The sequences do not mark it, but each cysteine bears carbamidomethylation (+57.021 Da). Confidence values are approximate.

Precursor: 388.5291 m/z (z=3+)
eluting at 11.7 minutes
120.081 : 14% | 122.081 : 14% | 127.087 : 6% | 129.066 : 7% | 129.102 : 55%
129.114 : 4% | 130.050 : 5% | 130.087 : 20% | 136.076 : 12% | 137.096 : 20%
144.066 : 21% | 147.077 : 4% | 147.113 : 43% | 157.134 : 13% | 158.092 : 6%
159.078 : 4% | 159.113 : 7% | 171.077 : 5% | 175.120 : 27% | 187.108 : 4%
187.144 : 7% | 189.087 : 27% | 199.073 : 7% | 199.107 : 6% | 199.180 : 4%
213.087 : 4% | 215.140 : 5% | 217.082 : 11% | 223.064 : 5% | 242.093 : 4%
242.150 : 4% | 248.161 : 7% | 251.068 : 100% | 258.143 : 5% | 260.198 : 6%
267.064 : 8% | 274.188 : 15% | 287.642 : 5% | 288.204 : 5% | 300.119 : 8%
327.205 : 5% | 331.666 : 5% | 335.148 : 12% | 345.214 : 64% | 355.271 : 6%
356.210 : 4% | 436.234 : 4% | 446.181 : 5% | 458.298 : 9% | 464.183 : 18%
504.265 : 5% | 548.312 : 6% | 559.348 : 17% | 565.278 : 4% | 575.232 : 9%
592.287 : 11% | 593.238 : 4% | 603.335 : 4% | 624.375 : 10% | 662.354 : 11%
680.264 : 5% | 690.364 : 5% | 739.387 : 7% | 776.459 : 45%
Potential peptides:
#1 KLLESEECR	0.90
Mods: only the fixed ones
Chemical formula: C47H82N14O18S
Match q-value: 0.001
Fragment ions:
- y1, 175.12
- y3, 464.18
- y2, 335.15
- y4-H2O, 575.23
- y1-NH3, 158.09
- b3, 355.27
- y3-H2O, 446.18
- y5, 680.26
- imm R, 129.11
- y4, 593.24

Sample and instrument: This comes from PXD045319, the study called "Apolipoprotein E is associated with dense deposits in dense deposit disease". Sampled organism(s): Homo sapiens. Recorded for this sample: material: laser-microdissected glomeruli (FFPE kidney biopsy). Proteins were proteolysed with trypsin.